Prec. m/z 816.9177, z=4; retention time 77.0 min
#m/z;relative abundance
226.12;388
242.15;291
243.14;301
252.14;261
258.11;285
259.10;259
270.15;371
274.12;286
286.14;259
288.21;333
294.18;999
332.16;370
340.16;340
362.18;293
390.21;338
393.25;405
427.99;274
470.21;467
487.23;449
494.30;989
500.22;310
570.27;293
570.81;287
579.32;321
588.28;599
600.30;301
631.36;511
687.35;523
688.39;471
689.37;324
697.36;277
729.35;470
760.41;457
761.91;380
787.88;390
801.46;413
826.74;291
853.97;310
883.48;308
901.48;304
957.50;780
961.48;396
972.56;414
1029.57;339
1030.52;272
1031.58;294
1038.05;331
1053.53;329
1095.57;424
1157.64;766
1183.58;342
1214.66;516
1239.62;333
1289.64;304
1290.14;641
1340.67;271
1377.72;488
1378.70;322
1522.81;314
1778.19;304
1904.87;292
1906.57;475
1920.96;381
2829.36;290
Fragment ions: [(294.18, "y2"), (393.25, "y3"), (494.30, "y4"), (688.39, "y5"), (801.46, "y6"), (1029.57, "y8"), (1157.64, "y9"), (579.32, "y9++"), (1214.66, "y10"), (1377.72, "y11"), (689.37, "y11++"), (1920.96, "y16"), (1053.53, "y18++"), (1289.64, "y22++"), (270.15, "b3"), (588.28, "b6"), (687.35, "b7"), (901.48, "b9"), (1030.52, "b10"), (570.81, "y9-NH3++"), (252.14, "b3-H2O"), (570.27, "b6-H2O"), (883.48, "b9-H2O"), (242.15, "a3"), (226.12, "int. PAG"), (243.14, "int. LE"), (259.10, "int. EE"), (286.14, "int. GDL"), (340.16, "int. PAGN"), (487.23, "int. PAGNF"), (1290.14, "y22++ 13C")]
Ranked matches:
  TPAGNFVTLEEGKGDLEEYGQDLLH(+57.02)TVFK	0.70
Precursor neutral mass: 3263.642 Da

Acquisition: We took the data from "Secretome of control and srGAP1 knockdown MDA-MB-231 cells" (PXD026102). Sampled organism(s): Homo sapiens. The sample: strain: MDA-MB-231; material: conditioned medium (secretome); health: breast cancer; time: 48 h conditioning. Proteins were digested with trypsin. MS used: Q Exactive HF.